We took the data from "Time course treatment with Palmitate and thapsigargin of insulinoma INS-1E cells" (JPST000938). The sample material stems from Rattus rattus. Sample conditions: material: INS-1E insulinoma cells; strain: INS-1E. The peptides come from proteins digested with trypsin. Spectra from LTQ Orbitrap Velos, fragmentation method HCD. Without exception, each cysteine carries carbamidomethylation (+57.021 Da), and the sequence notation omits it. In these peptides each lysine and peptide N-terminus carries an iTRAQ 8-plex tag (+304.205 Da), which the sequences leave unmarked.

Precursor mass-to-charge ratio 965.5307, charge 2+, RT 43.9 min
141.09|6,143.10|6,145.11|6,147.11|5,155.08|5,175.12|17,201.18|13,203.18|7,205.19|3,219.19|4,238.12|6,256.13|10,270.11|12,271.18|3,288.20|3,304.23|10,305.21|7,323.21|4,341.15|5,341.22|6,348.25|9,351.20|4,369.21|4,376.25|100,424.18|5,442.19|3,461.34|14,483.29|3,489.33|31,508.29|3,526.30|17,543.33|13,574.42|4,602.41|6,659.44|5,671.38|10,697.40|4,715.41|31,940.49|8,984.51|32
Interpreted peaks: 175.12 y1 +R, 288.20 y2 +I, 543.33 y5 +PGT, 715.41 y7 +AT, 984.51 y10 +PGD, 376.25 b1 +A, 489.33 b2 +L, 602.41 b3 +I, 659.44 b4 +G, 271.18 y2-17, 526.30 y5-17, 697.40 y7-18, 348.25 a1, 461.34 a2, 574.42 a3, 155.08 internal PG, 238.12 internal TPG-18, 256.13 internal TPG, 270.11 internal DPG, 341.15 internal PGDA, 369.21 internal PGTI, 442.19 internal PGDAT, 305.21 tag ion
Peptide call: ALIGATDPGDATPGTIR (prob. 0.99)
Modified residues: only the fixed ones | Calculated monoisotopic mass: 1929.0474 Da | Precursor mass error: -0.3 ppm | Intensity explained: 77% | Bond coverage: 9 of 16 | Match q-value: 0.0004 | From protein: Nucleoside diphosphate kinase (Nme3, Q99NI1) | Location: 106-122 | Precursor neutral mass: 1929.047 Da | Order not fixed by the main ion series: A5-D7, P8-D10, A11-T12, P13-T15